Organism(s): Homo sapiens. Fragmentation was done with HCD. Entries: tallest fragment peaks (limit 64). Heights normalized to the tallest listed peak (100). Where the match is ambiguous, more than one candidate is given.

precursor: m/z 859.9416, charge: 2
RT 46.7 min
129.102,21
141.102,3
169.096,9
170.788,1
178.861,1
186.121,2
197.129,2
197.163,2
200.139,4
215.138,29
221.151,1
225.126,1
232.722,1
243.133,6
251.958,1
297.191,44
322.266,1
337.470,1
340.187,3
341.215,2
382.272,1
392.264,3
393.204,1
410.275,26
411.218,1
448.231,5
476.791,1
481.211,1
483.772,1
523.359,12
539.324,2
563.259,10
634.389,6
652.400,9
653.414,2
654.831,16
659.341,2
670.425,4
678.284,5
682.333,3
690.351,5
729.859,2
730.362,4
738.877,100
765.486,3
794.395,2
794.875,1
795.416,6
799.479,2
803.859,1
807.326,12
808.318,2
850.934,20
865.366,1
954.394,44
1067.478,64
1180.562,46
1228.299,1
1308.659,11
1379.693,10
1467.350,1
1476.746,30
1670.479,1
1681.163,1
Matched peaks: int(PA-CO) = 141.102, int(PA) = 169.096, int(AK) = 200.139, a2 = 215.138, b2-H2O = 225.126, b2 = 243.133, int(PAK) = 297.191, b3 = 340.187, int(IPAK) = 410.275, b4 = 411.218, y3 = 448.231, int(PAKII) = 523.359, y4 = 563.259, b6-H2O = 634.389, b6 = 652.400, y10++ = 654.831, int(PAKIIF) = 670.425, y5 = 678.284, y11++ = 690.351, y12-NH3++ = 730.362, y12++ = 738.877, b7 = 765.486, b13++ = 794.395, y13++ = 795.416, y6 = 807.326, prec-H2O++ = 850.934, y7 = 954.394, y8 = 1067.478, y9 = 1180.562, y10 = 1308.659, y11 = 1379.693, y12 = 1476.746
Leading candidate: EIPAKIIFEDDRC(cam)L - 0.99
Formula: C76H123N19O24S
Monoisotopic mass: 1717.8709 Da
Precursor error: -1.3 ppm
Explained intensity: 89%
Backbone bonds with an ion: 12 of 13
From protein: Adenosine 5'-monophosphoramidase HINT1 (HINT1, P49773)
Species: Homo sapiens